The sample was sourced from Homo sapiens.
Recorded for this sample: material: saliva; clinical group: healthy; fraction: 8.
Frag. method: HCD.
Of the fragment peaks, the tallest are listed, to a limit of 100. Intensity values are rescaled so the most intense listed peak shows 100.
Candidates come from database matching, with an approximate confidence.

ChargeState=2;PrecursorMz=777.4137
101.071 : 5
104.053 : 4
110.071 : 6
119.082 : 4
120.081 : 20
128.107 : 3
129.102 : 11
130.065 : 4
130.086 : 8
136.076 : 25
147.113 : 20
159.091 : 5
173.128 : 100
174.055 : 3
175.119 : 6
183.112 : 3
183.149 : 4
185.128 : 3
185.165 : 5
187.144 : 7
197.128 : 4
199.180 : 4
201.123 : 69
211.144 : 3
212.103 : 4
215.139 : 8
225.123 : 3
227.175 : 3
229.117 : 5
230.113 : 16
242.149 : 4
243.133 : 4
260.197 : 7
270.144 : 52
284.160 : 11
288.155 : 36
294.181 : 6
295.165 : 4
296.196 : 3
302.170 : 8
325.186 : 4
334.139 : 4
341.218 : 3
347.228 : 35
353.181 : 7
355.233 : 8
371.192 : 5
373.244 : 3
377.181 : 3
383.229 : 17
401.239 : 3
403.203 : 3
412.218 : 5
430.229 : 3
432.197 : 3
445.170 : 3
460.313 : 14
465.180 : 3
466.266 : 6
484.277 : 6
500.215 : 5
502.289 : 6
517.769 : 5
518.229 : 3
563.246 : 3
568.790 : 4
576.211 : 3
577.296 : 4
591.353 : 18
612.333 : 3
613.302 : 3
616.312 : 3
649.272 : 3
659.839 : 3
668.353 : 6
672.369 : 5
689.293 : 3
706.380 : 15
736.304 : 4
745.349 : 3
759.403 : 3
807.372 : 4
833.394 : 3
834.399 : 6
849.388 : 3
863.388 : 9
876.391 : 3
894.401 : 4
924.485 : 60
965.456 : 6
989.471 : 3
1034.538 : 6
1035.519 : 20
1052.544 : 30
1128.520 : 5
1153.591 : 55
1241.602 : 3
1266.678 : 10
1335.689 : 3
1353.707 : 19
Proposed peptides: {"SLSLTQFADMISLK": 0.99}
Modifications: none | Theoretical neutral mass: 1552.8171 Da | Error: -2.7 ppm | Bonds covered: 11 of 13 | Protein: Desmoplakin (DSP, P15924) | Protein positions: 2551-2564 | Protein's organism: Homo sapiens
Matched peaks:
101.071 imm(Q)
104.053 imm(M)
120.081 imm(F)
129.102 y1-H2O+
130.086 y1-NH3+
147.113 y1+
173.128 a2+
183.112 b2-H2O+
187.144 internal LT-CO
197.128 internal LT-H2O
201.123 b2+
212.103 internal TQ-H2O
215.139 internal LT
230.113 internal TQ
260.197 y2+
270.144 b3-H2O+
284.160 internal SLT-H2O
288.155 b3+
302.170 internal SLT
334.139 internal FAD
347.228 y3+
373.244 a4+
377.181 internal TQF
383.229 b4-H2O+
401.239 b4+
430.229 internal SLTQ
460.313 y4+
465.180 internal FADM
484.277 b5-H2O+
502.289 b5+
517.769 y9-H2O++
568.790 y10-NH3++
577.296 y10++
591.353 y5+
612.333 b6-H2O+
668.353 y12-H2O++
706.380 y6+
759.403 b7-H2O+
924.485 y8+
1034.538 y9-H2O+
1035.519 y9-NH3+
1052.544 y9+
1153.591 y10+
1266.678 y11+
1335.689 y12-H2O+
1353.707 y12+